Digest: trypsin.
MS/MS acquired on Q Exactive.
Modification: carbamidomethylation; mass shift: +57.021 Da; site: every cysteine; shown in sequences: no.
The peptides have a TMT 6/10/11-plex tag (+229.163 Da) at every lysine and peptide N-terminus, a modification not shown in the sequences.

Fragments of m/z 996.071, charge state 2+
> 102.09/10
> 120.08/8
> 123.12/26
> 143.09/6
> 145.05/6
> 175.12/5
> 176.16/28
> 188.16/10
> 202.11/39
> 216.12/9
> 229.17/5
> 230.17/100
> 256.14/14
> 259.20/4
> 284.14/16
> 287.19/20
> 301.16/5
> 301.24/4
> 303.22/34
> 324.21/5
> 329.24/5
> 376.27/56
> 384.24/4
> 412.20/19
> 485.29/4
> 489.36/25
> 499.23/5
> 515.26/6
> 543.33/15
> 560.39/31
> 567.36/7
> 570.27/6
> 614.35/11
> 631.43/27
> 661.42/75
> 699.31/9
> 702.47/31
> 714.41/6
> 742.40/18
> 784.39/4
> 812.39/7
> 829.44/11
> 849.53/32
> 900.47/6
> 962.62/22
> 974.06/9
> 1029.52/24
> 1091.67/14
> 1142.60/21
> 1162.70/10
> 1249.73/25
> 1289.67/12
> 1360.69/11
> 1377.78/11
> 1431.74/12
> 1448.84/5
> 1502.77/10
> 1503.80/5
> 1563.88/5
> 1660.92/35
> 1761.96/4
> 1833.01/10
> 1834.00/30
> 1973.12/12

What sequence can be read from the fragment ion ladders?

Given a precursor m/z of 996.071 and a charge of 2+, the neutral mass equals 1990.127 Da.

In the y series, reading runs from the C-terminus and begins at water plus a proton (19.018):
y1 376.27: +357.25 = K(+229.16)
y2 489.36: +113.09 = L/I
y3 560.39: +71.03 = A
y4 631.43: +71.04 = A
y5 702.47: +71.04 = A
y6 849.53: +147.06 = F
y7 962.62: +113.09 = L/I
y8 1091.67: +129.05 = E
y9 1162.70: +71.03 = A
y10 1249.73: +87.03 = S
y11 1377.78: +128.05 = Q
y12 1563.88: +186.10 = W
y13 1660.92: +97.04 = P
Step from the last y ion to MH+: 330.21 = T with the terminal +229.16

In the b series, reading runs from the N-terminus and begins at a proton (1.007):
b? 614.35: +613.34 = an open gap
b? 742.40: +128.05 = Q
b? 829.44: +87.04 = S
b? 900.47: +71.03 = A
b? 1029.52: +129.05 = E
b? 1142.60: +113.08 = L/I
b? 1289.67: +147.07 = F
b? 1360.69: +71.02 = A
b? 1431.74: +71.05 = A
b? 1502.77: +71.03 = A
From the final b ion to the whole peptide (MH+ minus water): 470.35 = a gap, perhaps K(+229.16) + L/I

Assigned peptide TPWQSAELFAAALK, theoretical mass 1990.129 Da. The masses do not tell L from I, so that choice is not read from the ladders.

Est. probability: 99%
Marked peaks: y1 = 376.27 | y2 = 489.36 | y3 = 560.39 | y4 = 631.43 | y5 = 702.47 | y6 = 849.53 | y7 = 962.62 | y8 = 1091.67 | y9 = 1162.70 | y10 = 1249.73 | y11 = 1377.78 | y12 = 1563.88 | y13 = 1660.92 | b3 = 614.35 | b4 = 742.40 | b5 = 829.44 | b6 = 900.47 | b7 = 1029.52 | b8 = 1142.60 | b9 = 1289.67 | b10 = 1360.69 | b11 = 1431.74 | b12 = 1502.77 | a1 = 303.22 | a4 = 714.41 | internal PW-CO = 256.14 | internal PW = 284.14 | internal PWQ = 412.20 | internal PWQS = 499.23 | internal PWQSAE = 699.31 | immonium F = 120.08 | whole tag = 230.17